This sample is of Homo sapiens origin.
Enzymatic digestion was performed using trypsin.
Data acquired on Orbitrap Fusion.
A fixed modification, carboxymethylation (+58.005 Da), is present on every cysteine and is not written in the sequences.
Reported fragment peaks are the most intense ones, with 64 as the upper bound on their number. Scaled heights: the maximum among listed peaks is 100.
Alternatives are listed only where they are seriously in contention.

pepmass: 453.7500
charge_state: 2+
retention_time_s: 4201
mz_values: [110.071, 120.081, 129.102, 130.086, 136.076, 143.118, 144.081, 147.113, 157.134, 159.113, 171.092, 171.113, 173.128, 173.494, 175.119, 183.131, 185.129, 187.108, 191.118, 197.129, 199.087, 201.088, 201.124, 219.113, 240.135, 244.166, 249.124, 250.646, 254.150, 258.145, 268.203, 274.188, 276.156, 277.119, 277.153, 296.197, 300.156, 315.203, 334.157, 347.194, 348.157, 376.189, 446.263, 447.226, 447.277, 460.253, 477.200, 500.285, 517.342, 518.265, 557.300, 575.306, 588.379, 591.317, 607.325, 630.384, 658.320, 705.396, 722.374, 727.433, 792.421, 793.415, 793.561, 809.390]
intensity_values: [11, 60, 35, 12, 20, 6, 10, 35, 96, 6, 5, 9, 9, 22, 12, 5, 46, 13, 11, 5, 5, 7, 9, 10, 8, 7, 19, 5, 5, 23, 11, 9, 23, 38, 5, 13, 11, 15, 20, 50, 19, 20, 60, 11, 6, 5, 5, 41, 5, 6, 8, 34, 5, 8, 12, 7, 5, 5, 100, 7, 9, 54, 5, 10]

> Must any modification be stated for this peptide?
Negative.

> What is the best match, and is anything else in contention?
1. LAFEVAEK (0.99)

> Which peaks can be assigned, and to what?
120.081 = immonium F, 129.102 = y1-H2O, 130.086 = y1-NH3, 143.118 = internal-VA-CO, 147.113 = y1, 157.134 = a2, 171.113 = internal-VA, 185.129 = b2, 191.118 = internal-AF-CO, 201.088 = internal-AE, 219.113 = internal-AF, 249.124 = internal-FE-CO, 258.145 = y2-H2O, 276.156 = y2, 277.119 = internal-FE, 300.156 = internal-EVA, 347.194 = y3, 348.157 = internal-AFE, 376.189 = internal-FEV, 446.263 = y4, 447.226 = internal-AFEV, 557.300 = y5-H2O, 575.306 = y5, 722.374 = y6, 793.415 = y7

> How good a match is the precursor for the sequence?
Calculation gives m/z 453.7502, hence an error of -0.4 ppm.